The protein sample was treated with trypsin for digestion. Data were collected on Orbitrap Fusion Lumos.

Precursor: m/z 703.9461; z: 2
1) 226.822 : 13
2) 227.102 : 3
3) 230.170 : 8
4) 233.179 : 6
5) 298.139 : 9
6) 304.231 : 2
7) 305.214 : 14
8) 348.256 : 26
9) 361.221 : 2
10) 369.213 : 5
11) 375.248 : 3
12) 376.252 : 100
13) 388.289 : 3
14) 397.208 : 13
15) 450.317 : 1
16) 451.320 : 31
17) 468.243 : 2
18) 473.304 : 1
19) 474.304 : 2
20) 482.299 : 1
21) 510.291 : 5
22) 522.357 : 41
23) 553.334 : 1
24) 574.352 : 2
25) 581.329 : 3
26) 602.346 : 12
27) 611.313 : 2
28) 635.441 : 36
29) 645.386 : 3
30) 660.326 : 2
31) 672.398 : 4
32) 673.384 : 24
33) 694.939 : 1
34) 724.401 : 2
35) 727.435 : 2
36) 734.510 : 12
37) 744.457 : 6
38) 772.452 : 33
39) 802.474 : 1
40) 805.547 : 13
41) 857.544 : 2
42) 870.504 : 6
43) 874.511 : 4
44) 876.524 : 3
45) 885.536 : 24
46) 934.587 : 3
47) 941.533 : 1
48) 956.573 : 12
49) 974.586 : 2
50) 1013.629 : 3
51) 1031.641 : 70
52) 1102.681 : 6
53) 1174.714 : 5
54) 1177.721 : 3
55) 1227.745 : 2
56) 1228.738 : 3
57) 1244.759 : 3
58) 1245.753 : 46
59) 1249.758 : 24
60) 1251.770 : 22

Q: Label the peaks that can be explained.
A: 451.32 [y1+], 522.36 [y2+], 635.44 [y3+], 734.51 [y4+], 805.55 [y5+], 934.59 [y6+], 1031.64 [y7+], 376.25 [b1+], 473.30 [b2+], 602.35 [b3+], 673.38 [b4+], 772.45 [b5+], 885.54 [b6+], 956.57 [b7+], 1013.63 [y7-H2O+], 348.26 [a1+], 574.35 [a3+], 645.39 [a4+], 744.46 [a5+], 857.54 [a6+], 694.94 [parent-H2O++], 227.10 [PE internal], 298.14 [PEA internal], 397.21 [PEAV internal], 510.29 [PEAVI internal], 581.33 [PEAVIA internal], 305.21 [intact tag]

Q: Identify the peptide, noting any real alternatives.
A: (+304.21)-APEAVIAK(+304.21)
Match probability: 0.99

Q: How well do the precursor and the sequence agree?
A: Against the calculated m/z of 703.9468, the error is -1.0 ppm.